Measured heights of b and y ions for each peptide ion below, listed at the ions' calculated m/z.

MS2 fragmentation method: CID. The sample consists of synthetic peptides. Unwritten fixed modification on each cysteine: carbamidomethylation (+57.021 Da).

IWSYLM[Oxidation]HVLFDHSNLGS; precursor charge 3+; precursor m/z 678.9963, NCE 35
276.1554=0.01 "y3+", 300.1707=0.13 "b2+", 307.6483=0.01 "y6++",
365.1617=0.01 "y7++", 387.2027=0.01 "b3+", 390.1983=0.01 "y4+",
438.6960=0.01 "y8++", 474.2258=0.01 "b7++", 477.2303=0.01 "y5+",
495.2380=0.01 "y9++", 523.7600=0.04 "b8++", 544.7722=0.01 "y10++",
550.2660=0.01 "b4+", 580.3021=0.05 "b9++", 613.3016=0.03 "y11++",
653.8363=0.02 "b10++", 663.3501=0.02 "b5+", 686.8193=0.01 "y12++",
711.3497=0.01 "b11++", 729.3162=0.02 "y7+", 743.3614=0.03 "y13++",
779.8792=0.02 "b12++", 810.3855=0.01 "b6+", 823.3952=0.01 "b13++",
824.8931=0.04 "y14++", 868.4091=1.00 "y15++", 876.3846=0.05 "y8+",
880.4167=0.20 "b14++", 936.9587=0.60 "b15++", 947.4444=0.01 "b7+",
961.4487=0.12 "y16++", 965.4694=0.48 "b16++", 989.4687=0.04 "y9+",
1046.5128=0.01 "b8+", 1088.5371=0.01 "y10+", 1159.5969=0.01 "b9+",
1225.5961=0.01 "y11+", 1372.6315=0.01 "y12+", 1421.6923=0.01 "b11+",
1485.7155=0.01 "y13+"

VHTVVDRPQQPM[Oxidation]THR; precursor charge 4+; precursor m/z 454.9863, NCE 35
138.4134=0.01 "y3+++", 156.5926=0.01 "y2++", 169.5948=0.01 "b3++",
175.1190=0.06 "y1+", 187.4252=0.01 "y4+++", 207.1164=0.01 "y3++",
219.1290=0.01 "b4++", 237.1346=0.58 "b2+", 268.6632=0.01 "b5++",
280.6341=0.01 "y4++", 302.1715=0.01 "b8+++", 305.1485=0.01 "y7+++",
312.1779=0.08 "y2+", 326.1767=0.01 "b6++", 329.1605=0.74 "y5++",
337.4994=0.01 "y8+++", 338.1823=0.06 "b3+", 344.8577=0.02 "b9+++",
387.5439=0.04 "b10+++", 389.5331=0.10 "y9+++", 393.1898=0.02 "y6++",
404.2272=0.03 "b7++", 413.2256=0.34 "y3+", 419.8948=0.05 "b11+++",
427.8754=0.07 "y10+++", 437.2507=0.10 "b4+", 457.2191=0.01 "y7++",
493.9210=0.18 "y12+++", 502.5892=0.05 "b13+++", 505.7455=0.03 "y8++",
516.7829=0.21 "b9++", 527.6036=0.49 "y13+++", 536.3191=0.05 "b5+",
548.2755=0.06 "b14+++", 560.2609=0.08 "y4+", 573.2899=0.16 "y14+++",
580.8122=0.51 "b10++", 583.7960=0.06 "y9++", 629.3386=0.02 "b11++",
641.3094=0.18 "y10++", 651.3461=0.03 "b6+", 657.3137=0.23 "y5+",
690.8437=1.00 "y11++", 702.8563=0.02 "b12++", 740.3779=0.03 "y12++",
753.3801=0.01 "b13++", 785.3723=0.01 "y6+", 790.9017=0.01 "y13++",
807.4471=0.01 "b7+", 821.9095=0.01 "b14++", 904.4999=0.01 "b8+",
913.4308=0.01 "y7+", 1010.4836=0.01 "y8+", 1160.6171=0.01 "b10+"

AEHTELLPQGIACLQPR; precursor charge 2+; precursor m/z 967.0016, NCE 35
272.1717=0.01 "y2+", 338.1459=0.01 "b3+", 400.2303=0.01 "y3+",
439.1936=0.01 "b4+", 446.2322=0.01 "b8++", 510.2614=0.01 "b9++",
513.3143=0.01 "y4+", 538.7722=0.01 "b10++", 568.2361=0.04 "b5+",
570.3032=0.01 "y10++", 595.3142=0.01 "b11++", 626.8452=0.01 "y11++",
673.3450=0.04 "y5+", 681.3203=0.16 "b6+", 683.3872=0.01 "y12++",
710.8481=0.01 "b13++", 744.3821=0.09 "y6+", 767.3901=0.01 "b14++",
794.4043=0.53 "b7+", 798.4323=0.01 "y14++", 857.4662=0.04 "y7+",
866.9618=0.10 "y15++", 891.4570=0.01 "b8+", 914.4877=0.05 "y8+",
931.4831=0.01 "y16++", 1019.5156=0.02 "b9+", 1042.5463=0.01 "y9+",
1076.5371=0.01 "b10+", 1139.5990=1.00 "y10+", 1189.6212=0.05 "b11+",
1252.6831=0.17 "y11+", 1260.6583=0.03 "b12+", 1365.7671=0.07 "y12+",
1420.6890=0.01 "b13+", 1494.8097=0.03 "y13+", 1533.7729=0.02 "b14+",
1595.8574=0.02 "y14+", 1661.8315=0.04 "b15+", 1732.9163=0.01 "y15+",
1758.8843=0.01 "b16+"

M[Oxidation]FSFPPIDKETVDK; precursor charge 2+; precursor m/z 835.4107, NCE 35
262.1397=0.02 "y2+", 295.1111=0.15 "b2+", 361.2082=0.01 "y3+",
382.1431=0.09 "b3+", 462.2558=0.05 "y4+", 529.2115=0.03 "b4+",
540.2651=0.01 "b9++", 571.3086=0.18 "y10++", 591.2985=0.04 "y5+",
604.7864=0.02 "b10++", 626.2643=0.02 "b5+", 644.8428=0.05 "y11++",
655.3103=0.05 "b11++", 688.3588=0.14 "y12++", 704.8445=0.05 "b12++",
719.3934=0.13 "y6+", 723.3171=0.06 "b6+", 761.8930=0.05 "y13++",
762.3580=0.11 "b13++", 947.5044=0.01 "y8+", 951.4280=0.06 "b8+",
1044.5571=0.12 "y9+", 1079.5231=0.02 "b9+", 1141.6100=1.00 "y10+",
1208.5657=0.04 "b10+", 1288.6783=0.12 "y11+", 1309.6133=0.02 "b11+",
1375.7103=0.08 "y12+", 1408.6818=0.06 "b12+", 1522.7788=0.01 "y13+",
1523.7086=0.07 "b13+"